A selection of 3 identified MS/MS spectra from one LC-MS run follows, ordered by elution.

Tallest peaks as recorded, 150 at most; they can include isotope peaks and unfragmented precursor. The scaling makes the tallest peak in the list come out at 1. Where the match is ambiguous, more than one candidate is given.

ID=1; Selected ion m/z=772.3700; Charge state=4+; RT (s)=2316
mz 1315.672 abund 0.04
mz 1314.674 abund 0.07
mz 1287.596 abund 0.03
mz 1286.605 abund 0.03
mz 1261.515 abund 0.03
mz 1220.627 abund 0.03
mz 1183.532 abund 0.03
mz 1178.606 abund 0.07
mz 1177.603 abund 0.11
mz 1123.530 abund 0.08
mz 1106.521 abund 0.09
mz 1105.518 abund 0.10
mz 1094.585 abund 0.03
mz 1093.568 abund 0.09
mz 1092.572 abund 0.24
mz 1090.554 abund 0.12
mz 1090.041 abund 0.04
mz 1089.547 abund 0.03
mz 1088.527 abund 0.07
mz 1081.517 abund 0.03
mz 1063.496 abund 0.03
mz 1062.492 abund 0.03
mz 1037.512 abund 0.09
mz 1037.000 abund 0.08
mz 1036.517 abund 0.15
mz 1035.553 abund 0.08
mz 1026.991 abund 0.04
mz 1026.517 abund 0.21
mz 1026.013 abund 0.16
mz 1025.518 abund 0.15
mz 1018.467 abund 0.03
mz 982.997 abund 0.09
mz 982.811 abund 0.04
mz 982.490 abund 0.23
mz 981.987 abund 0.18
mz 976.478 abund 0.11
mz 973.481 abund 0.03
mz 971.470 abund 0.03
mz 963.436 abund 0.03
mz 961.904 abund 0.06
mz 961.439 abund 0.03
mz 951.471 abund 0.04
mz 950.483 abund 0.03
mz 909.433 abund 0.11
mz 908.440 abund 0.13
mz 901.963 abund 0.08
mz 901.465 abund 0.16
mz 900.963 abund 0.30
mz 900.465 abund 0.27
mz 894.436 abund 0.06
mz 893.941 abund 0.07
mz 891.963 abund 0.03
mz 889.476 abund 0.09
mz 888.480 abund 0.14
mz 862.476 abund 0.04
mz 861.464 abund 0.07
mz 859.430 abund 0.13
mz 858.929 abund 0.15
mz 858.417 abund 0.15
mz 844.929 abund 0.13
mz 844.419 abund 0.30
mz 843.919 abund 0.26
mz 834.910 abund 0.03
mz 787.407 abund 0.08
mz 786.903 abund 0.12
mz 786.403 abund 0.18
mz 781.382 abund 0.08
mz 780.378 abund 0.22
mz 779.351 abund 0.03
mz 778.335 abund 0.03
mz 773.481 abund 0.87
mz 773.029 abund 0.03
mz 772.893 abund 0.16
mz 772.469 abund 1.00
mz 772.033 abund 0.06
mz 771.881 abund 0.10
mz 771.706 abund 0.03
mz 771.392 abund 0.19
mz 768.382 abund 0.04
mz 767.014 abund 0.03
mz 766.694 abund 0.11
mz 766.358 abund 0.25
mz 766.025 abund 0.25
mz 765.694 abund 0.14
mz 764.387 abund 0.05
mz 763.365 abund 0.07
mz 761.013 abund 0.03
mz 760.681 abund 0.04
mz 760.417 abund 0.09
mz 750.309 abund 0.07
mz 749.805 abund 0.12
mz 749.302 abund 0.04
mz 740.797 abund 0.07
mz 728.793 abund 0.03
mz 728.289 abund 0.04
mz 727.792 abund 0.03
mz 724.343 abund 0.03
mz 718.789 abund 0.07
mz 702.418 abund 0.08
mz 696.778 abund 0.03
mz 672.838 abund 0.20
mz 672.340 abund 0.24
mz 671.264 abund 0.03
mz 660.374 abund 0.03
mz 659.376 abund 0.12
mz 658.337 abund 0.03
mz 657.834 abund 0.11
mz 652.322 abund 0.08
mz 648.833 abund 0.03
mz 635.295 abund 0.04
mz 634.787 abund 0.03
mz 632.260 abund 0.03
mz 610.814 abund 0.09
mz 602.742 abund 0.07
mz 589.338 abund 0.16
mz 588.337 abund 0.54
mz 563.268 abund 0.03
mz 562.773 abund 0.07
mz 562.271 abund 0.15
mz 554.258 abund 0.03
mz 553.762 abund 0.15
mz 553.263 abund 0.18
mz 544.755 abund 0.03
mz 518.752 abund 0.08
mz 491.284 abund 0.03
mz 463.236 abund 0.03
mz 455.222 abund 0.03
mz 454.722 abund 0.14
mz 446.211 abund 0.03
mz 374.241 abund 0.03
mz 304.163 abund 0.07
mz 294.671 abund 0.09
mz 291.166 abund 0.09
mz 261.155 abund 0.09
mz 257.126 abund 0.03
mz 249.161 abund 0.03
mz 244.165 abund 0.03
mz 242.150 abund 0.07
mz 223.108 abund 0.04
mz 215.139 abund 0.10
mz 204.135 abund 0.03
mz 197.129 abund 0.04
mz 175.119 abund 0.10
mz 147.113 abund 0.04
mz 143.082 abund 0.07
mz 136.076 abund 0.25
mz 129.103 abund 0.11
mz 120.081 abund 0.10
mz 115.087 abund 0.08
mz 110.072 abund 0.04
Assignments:
* 147.113 = y1 +K
* 204.135 = y2 +G
* 291.166 = y3 +S
* 491.284 = y5 +SL
* 588.337 = y6 +P
* 294.671 = y6++
* 659.376 = y7 +A
* 760.417 = y8 +T
* 861.464 = y9 +T
* 1090.554 = y12 +GAT
* 1177.603 = y13 +S
* 1314.674 = y14 +H
* 657.834 = y14++
* 786.403 = y17++ +SGI
* 843.919 = y18++ +D
* 900.465 = y19++ +L
* 981.987 = y20++ +Y
* 1025.518 = y21++ +S
* 1089.547 = y22++ +Q
* 143.082 = b2 +AA
* 242.150 = b3 +V
* 652.322 = b6 +SHW
* 780.378 = b7 +Q
* 908.440 = b8 +Q
* 454.722 = b8++
* 1036.517 = b9 +Q
* 518.752 = b9++
* 1123.530 = b10 +S
* 562.271 = b10++
* 1286.605 = b11 +Y
* 1026.991 = b19++
* 1062.492 = b20++ +A
* 129.103 = y1-H2O
* 648.833 = y14-H2O++
* 834.910 = y18-H2O++
* 891.963 = y19-NH3++
* 973.481 = y20-NH3++
* 763.365 = b7-NH3
* 446.211 = b8-NH3++
* 1018.467 = b9-H2O
* 1105.518 = b10-H2O
* 553.263 = b10-H2O++
* 634.787 = b11-H2O++
* 635.295 = b11-NH3++
* 115.087 = a2
* 257.126 = internal QQ
* 110.072 = Imm-H
* 136.076 = Imm-Y
* 455.222 = b8++ iso1
* 553.762 = b10-H2O++ iso1
* 562.773 = b10++ iso1
* 589.338 = y6 iso1
* 658.337 = y14++ iso1
* 660.374 = y7 iso1
* 781.382 = b7 iso1
* 786.903 = y17++ iso1
* 787.407 = y17++ iso2
* 844.419 = y18++ iso1
* 900.963 = y19++ iso1
* 901.465 = y19++ iso2
* 901.963 = y19++ iso3
* 982.490 = y20++ iso1
* 982.997 = y20++ iso2
* 1026.013 = y21++ iso1
* 1026.517 = y21++ iso2
* 1037.512 = b9 iso1
* 1090.041 = y22++ iso1
* 1106.521 = b10-H2O iso1
* 1178.606 = y13 iso1
* 1315.672 = y14 iso1
Likeliest peptide: AAVSHWQQQSYLDSGIHSGATTTAPSLSGK with an M+1 precursor (0.90)
Share of listed intensity explained: 50%
Backbone bonds with an ion: 23 of 29
Protein's organism: Homo sapiens

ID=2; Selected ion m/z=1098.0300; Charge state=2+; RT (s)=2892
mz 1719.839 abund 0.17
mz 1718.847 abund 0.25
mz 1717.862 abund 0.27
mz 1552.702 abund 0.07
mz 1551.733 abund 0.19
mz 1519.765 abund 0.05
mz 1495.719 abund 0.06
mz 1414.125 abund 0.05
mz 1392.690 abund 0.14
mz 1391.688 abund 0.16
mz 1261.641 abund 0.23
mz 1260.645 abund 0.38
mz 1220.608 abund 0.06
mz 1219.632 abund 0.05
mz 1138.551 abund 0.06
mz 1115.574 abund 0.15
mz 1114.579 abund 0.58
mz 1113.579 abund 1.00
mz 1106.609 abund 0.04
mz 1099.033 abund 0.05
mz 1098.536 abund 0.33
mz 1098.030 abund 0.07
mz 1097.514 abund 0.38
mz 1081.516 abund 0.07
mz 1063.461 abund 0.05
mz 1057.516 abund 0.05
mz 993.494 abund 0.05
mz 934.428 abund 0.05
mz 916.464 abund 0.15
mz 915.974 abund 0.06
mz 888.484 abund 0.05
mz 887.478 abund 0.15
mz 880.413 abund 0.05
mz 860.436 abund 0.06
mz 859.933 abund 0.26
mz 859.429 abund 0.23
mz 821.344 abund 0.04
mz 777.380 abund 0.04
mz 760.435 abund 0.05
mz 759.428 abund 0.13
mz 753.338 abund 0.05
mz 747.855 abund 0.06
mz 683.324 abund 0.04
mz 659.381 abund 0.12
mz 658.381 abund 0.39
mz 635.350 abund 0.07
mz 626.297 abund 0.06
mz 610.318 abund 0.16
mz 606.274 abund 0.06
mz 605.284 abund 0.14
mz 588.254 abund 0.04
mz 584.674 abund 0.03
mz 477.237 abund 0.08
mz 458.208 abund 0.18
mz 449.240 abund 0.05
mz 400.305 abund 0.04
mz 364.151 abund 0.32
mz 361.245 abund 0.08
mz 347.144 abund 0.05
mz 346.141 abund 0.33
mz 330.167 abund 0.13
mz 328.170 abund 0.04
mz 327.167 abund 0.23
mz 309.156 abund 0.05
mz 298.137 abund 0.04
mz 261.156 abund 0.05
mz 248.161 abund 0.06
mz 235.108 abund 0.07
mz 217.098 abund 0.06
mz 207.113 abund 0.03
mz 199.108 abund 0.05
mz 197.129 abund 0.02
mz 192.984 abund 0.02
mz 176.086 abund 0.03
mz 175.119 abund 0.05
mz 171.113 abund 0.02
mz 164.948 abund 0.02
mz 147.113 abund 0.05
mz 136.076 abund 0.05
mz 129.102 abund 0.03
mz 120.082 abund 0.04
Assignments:
* 147.113 = y1 +K
* 248.161 = y2 +T
* 361.245 = y3 +I
* 658.381 = y6 +PAE
* 759.428 = y7 +T
* 887.478 = y9 +GA
* 1113.579 = y11 +PE
* 1260.645 = y12 +F
* 1391.688 = y13 +M
* 1519.765 = y14 +Q
* 1717.862 = y16 +PT
* 859.429 = y16++
* 915.974 = y17++ +L
* 235.108 = b2 +FS
* 364.151 = b3 +E
* 477.237 = b4 +L
* 934.428 = b8
* 1081.516 = b9 +F
* 129.102 = y1-H2O
* 217.098 = b2-H2O
* 346.141 = b3-H2O
* 207.113 = a2
* 449.240 = a4
* 171.113 = internal PT-CO
* 199.108 = internal PT
* 309.156 = internal PTQ-H2O
* 327.167 = internal PTQ
* 330.167 = internal SEL
* 458.208 = internal PTQM
* 120.082 = Imm-F
* 328.170 = internal PTQ iso1
* 347.144 = b3-H2O iso1
* 659.381 = y6 iso1
* 760.435 = y7 iso1
* 859.933 = y16++ iso1
* 860.436 = y16++ iso2
* 888.484 = y9 iso1
* 1114.579 = y11 iso1
* 1115.574 = y11 iso2
* 1261.641 = y12 iso1
* 1392.690 = y13 iso1
Likeliest peptide: FSELPTQMFPEGATPAEITK with an M+1 precursor (0.90)
Share of listed intensity explained: 66%
Backbone bonds with an ion: 13 of 19
Protein's organism: Homo sapiens

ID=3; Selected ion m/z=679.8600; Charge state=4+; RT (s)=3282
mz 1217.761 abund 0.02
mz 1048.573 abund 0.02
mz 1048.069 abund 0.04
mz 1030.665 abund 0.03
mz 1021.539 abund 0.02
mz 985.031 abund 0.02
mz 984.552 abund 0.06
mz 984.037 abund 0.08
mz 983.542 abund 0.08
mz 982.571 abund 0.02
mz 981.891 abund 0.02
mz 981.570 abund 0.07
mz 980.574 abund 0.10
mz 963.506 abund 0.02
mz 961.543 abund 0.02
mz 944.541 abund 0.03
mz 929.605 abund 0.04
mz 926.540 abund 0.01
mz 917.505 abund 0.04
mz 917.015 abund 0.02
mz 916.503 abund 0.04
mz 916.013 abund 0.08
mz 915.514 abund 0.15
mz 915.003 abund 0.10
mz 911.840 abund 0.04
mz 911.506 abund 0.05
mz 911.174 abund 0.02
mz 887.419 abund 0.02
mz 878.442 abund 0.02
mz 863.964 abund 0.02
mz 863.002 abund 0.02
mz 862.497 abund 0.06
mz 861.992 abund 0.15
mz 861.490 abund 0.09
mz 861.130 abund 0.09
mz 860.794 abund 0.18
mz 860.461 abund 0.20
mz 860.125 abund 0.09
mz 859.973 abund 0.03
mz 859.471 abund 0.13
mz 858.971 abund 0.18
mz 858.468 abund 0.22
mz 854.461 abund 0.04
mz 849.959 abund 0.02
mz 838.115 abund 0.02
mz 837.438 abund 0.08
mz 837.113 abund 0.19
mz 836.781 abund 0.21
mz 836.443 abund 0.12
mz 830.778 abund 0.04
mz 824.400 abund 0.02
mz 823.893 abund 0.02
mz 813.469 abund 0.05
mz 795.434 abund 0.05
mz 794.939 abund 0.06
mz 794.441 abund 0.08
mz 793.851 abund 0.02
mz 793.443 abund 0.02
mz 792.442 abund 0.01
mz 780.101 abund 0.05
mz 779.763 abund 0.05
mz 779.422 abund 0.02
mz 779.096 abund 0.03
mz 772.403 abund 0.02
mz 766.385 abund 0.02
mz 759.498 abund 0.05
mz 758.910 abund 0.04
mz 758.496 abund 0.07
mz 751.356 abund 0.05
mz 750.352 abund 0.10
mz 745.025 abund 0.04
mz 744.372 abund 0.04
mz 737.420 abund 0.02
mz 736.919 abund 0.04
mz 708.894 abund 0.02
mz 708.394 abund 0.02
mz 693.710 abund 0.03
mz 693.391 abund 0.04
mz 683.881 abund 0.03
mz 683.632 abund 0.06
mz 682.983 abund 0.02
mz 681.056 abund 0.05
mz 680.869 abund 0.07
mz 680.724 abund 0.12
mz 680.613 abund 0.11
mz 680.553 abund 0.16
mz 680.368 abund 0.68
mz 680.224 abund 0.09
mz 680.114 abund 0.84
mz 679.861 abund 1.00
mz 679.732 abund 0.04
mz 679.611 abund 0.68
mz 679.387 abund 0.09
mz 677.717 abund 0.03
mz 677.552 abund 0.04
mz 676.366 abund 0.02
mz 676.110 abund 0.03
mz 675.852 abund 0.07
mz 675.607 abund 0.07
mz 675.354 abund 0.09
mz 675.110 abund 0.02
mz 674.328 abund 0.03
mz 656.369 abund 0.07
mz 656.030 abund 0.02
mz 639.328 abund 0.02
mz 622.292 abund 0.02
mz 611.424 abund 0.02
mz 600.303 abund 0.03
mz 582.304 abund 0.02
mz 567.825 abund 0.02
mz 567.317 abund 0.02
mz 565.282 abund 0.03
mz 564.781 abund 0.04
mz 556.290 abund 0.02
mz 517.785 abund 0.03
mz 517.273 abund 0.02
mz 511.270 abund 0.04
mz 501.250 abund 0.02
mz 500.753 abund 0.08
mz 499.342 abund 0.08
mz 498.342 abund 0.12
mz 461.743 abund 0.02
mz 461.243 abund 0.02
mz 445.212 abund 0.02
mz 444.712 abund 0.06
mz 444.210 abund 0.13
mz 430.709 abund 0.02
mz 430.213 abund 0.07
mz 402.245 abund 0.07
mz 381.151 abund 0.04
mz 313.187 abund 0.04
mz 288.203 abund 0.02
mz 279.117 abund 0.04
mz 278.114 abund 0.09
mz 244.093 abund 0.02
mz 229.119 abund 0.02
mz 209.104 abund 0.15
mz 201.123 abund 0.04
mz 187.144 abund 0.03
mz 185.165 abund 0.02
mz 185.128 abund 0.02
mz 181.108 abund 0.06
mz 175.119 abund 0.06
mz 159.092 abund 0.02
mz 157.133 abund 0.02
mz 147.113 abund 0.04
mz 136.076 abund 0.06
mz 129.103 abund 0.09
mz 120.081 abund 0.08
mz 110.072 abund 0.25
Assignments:
* 175.119 = y1 +R
* 288.203 = y2 +I
* 402.245 = y3 +N
* 517.273 = y4 +D
* 693.391 = y11++
* 758.910 = y12++ +M
* 794.441 = y13++ +A
* 858.468 = y14++ +Q
* 915.003 = y15++ +L
* 983.542 = y16++ +H
* 656.030 = y16+++
* 779.096 = y19+++ +LQQ
* 836.443 = y21+++ +GD
* 860.125 = y22+++ +A
* 209.104 = b2 +HA
* 381.151 = b4 +GD
* 622.292 = b6 +LQ
* 750.352 = b7 +Q
* 887.419 = b8 +H
* 444.210 = b8++
* 500.753 = b9++ +L
* 564.781 = b10++ +Q
* 600.303 = b11++ +A
* 849.959 = y14-NH3++
* 181.108 = a2
* 675.110 = prec-H2O++++
* 675.354 = prec-NH3++++
* 679.611 = prec++++
* 201.123 = internal DL-CO
* 229.119 = internal DL
* 244.093 = internal AGD
* 279.117 = internal MF
* 313.187 = internal LQA
* 110.072 = Imm-H
* 120.081 = Imm-F
* 444.712 = b8++ iso1
* 445.212 = b8++ iso2
* 501.250 = b9++ iso1
* 565.282 = b10++ iso1
* 656.369 = y16+++ iso1
* 675.607 = prec-NH3++++ iso1
* 675.852 = prec-NH3++++ iso2
* 679.861 = prec++++ iso1
* 680.114 = prec++++ iso2
* 680.368 = prec++++ iso3
* 751.356 = b7 iso1
* 794.939 = y13++ iso1
* 795.434 = y13++ iso2
* 836.781 = y21+++ iso1
* 837.113 = y21+++ iso2
* 858.971 = y14++ iso1
* 859.471 = y14++ iso2
* 859.973 = y14++ iso3
* 860.461 = y22+++ iso1
* 860.794 = y22+++ iso2
* 861.130 = y22+++ iso3
* 984.037 = y16++ iso1
Likeliest peptide: HAGDLQQHLQAMFILLRPEDNIR with an M+1 precursor (0.90)
Share of listed intensity explained: 65%
Backbone bonds with an ion: 14 of 22
Protein's organism: Homo sapiens

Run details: The sample material stems from Homo sapiens. Digestion: trypsin. Fragmentation used: HCD.